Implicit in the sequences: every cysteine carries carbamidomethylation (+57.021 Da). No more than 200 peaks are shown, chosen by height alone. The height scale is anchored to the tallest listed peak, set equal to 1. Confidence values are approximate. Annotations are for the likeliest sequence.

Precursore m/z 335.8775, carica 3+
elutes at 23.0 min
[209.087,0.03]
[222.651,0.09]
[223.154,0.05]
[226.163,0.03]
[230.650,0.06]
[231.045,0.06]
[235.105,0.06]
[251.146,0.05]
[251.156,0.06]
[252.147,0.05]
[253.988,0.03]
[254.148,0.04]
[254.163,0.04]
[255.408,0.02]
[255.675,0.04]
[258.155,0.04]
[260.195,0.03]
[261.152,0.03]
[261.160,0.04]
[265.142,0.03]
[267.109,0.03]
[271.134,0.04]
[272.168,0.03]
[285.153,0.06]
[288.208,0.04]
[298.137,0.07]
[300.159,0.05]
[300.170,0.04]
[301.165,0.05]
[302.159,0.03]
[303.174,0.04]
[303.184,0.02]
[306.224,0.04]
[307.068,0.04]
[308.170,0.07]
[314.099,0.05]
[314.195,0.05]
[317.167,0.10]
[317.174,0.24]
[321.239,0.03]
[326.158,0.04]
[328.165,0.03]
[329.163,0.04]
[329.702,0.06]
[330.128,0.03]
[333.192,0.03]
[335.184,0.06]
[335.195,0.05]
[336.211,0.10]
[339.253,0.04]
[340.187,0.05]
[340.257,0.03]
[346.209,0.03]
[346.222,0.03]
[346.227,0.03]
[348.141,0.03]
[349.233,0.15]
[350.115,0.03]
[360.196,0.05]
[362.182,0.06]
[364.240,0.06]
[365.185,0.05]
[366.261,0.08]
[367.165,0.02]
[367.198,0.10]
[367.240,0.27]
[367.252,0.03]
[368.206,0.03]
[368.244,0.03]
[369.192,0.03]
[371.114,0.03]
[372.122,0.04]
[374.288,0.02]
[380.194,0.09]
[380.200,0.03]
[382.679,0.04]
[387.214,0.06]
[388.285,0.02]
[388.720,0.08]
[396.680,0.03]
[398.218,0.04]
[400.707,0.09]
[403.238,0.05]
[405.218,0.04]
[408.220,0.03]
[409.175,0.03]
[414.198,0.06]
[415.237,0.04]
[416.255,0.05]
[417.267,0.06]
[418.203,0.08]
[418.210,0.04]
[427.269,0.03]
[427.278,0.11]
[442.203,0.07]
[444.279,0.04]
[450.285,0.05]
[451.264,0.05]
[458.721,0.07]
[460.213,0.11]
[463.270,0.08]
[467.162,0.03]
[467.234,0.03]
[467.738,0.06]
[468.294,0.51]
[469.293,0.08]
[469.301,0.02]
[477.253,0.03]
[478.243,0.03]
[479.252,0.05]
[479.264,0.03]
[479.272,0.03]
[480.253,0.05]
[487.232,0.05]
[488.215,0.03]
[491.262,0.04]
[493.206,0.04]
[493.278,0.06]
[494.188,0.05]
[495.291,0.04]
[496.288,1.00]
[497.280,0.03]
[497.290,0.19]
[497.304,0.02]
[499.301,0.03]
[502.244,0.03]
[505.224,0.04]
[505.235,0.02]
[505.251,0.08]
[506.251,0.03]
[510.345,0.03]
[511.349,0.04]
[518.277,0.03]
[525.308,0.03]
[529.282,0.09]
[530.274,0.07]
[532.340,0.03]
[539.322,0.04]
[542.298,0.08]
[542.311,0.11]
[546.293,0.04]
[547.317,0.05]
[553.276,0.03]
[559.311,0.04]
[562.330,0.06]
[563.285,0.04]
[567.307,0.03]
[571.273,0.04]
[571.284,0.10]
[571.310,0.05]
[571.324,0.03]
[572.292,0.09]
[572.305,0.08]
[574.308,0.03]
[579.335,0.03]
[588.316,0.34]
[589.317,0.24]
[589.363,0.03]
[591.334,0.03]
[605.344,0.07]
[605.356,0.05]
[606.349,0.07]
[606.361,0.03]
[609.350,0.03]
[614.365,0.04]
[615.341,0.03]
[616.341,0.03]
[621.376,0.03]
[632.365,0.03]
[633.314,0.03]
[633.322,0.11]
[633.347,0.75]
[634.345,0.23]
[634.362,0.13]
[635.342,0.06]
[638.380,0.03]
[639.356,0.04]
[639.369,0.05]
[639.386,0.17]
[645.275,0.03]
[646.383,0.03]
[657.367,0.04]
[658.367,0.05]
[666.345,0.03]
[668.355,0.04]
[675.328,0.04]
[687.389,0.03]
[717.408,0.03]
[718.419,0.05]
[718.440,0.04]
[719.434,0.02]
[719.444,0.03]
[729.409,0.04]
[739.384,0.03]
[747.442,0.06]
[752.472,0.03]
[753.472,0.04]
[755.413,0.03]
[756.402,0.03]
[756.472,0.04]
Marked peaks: 260.195 -> y2, 510.345 -> y4, 255.675 -> y4^2, 639.386 -> y5, 752.472 -> y6, 254.163 -> b2, 367.240 -> b3, 496.288 -> b4, 633.347 -> b5, 317.174 -> b5^2, 621.376 -> y5-H2O, 416.255 -> y7-H2O^2, 349.233 -> b3-H2O, 479.252 -> b4-NH3, 615.341 -> b5-H2O, 308.170 -> b5-H2O^2, 729.409 -> b6-NH3, 226.163 -> a2, 339.253 -> a3, 468.294 -> a4, 605.356 -> a5, 340.187 -> int. PIE, 362.182 -> int. IEH-H2O, 380.194 -> int. IEH, 493.278 -> int. IEHL, 368.244 -> b3 isotope, 469.293 -> a4 isotope, 469.301 -> a4 isotope, 497.290 -> b4 isotope, 606.361 -> a5 isotope, 634.345 -> b5 isotope
Assignment: RPIEHLLK
Conf.: 75%
Lower-ranked matches: none in contention
Measured neutral mass: 1004.611 Da

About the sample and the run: The biological source of the sample is Candidatus Lokiarchaeum ossiferum. Experimental condition: material: formaldehyde-crosslinked cell lysate; treatment: anti-Lokiactin antibody pull-down; extract: immunoprecipitation, on-bead digest. The protease used was trypsin. The spectra were recorded on timsTOF HT.